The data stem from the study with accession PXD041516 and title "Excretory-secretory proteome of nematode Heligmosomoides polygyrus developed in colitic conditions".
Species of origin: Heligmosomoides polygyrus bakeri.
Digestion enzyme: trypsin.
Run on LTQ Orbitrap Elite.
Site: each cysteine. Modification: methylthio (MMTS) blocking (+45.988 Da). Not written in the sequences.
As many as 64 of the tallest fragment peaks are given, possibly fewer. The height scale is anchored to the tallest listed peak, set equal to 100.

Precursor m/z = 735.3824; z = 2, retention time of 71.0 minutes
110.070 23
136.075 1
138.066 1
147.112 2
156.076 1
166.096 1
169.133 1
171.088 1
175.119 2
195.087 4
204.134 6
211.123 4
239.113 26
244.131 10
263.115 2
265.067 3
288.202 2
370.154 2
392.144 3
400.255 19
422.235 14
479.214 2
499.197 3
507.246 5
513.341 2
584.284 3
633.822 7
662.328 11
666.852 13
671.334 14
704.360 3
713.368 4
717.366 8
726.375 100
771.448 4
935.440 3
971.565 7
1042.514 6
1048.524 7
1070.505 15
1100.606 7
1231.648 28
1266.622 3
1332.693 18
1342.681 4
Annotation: nothing assigned
Assignment: not identified
Observed mass: 1468.750 Da